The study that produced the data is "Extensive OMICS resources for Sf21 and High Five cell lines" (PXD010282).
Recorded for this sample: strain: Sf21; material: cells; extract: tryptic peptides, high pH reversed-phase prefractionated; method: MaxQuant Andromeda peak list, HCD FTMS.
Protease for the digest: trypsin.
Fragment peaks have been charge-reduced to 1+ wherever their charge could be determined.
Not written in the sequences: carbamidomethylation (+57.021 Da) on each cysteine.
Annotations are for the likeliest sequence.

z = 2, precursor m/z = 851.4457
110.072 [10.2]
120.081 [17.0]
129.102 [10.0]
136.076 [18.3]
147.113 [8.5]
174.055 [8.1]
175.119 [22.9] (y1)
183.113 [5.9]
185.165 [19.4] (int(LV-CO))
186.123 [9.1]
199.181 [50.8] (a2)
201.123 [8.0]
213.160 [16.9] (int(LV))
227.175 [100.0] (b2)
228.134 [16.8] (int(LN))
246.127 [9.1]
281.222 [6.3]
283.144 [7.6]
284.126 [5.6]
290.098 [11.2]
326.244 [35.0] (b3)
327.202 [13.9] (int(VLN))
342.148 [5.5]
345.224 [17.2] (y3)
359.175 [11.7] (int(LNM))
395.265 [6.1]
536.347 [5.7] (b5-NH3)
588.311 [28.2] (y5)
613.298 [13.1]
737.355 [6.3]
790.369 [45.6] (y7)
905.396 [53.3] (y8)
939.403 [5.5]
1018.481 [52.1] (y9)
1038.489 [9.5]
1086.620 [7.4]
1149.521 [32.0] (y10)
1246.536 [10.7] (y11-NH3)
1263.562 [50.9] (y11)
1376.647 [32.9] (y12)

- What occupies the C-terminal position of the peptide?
  That is arginine (R).

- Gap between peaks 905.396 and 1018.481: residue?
  A residue mass of 113.084, that of leucine or isoleucine (L/I), matches the observed gap of 113.085.

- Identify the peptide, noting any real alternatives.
  LLVLNMIDSDNEGIR (prob. 0.99)